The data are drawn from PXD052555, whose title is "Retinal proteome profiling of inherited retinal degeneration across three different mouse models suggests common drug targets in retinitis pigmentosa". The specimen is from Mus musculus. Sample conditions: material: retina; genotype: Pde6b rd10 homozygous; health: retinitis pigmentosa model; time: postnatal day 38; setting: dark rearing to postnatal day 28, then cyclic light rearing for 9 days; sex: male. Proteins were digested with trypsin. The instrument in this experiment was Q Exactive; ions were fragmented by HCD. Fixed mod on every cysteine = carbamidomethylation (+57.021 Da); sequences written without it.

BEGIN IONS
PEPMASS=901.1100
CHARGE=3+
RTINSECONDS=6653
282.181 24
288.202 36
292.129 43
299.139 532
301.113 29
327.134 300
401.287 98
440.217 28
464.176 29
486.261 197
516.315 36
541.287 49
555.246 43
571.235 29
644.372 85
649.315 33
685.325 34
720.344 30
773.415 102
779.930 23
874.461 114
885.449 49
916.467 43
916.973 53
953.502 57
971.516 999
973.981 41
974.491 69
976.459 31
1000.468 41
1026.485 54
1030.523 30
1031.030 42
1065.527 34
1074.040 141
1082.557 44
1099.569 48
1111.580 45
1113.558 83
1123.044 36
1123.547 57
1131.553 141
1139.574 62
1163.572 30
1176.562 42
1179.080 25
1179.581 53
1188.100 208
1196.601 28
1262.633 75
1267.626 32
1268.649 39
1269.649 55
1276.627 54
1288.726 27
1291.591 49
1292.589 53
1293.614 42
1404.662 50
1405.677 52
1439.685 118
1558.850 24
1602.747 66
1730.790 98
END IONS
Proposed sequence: YYLDSLDRIGAGDYQPTEQDILR
Assignment confidence: 0.99
PTMs: none; Molecular formula: C119H181N31O41; Monoisotopic mass: 2700.3031 Da; Mass error: +1.9 ppm; Bond coverage: 19 of 22; Protein: Guanine nucleotide-binding protein G(o) subunit alpha (Gnao1, P18872); Residues: 155-177; Species: Mus musculus
Interpreted peaks: 971.516 y_8; 299.139 a_2; 327.134 b_2; 1188.100 y_21^2+; 486.261 y_8^2+; 1131.553 y_20^2+; 1074.040 y_19^2+; 1439.685 b_13; 874.461 y_7; 773.415 y_6; 401.287 y_3; 1730.790 b_15; 644.372 y_5; 1262.633 y_10; 974.491 y_17^2+ isotope; 1602.747 b_14; 1139.574 b_9; 1123.547 y_20-NH3^2+ isotope; 953.502 y_8-H2O; 1026.485 b_8; 1179.581 b_10-NH3; 916.973 y_16^2+ isotope; 541.287 y_9-H2O^2+; 1099.569 y_9; 1111.580 a_9; 1082.557 y_9-NH3; 555.246 b_4; 916.467 y_16^2+; 292.129 YQ internal; 1031.030 y_18^2+ isotope; 973.981 y_17^2+; 516.315 y_4; 1123.044 y_20-NH3^2+; 288.202 y_2; 1065.527 y_19-NH3^2+; 1267.626 b_11; 720.344 b_13^2+; 1030.523 y_18^2+; 571.235 PTEQD internal; 464.176 GDYQ internal; 301.113 GAGD internal; 440.217 b_3; 1196.601 b_10; 1179.080 y_21-H2O^2+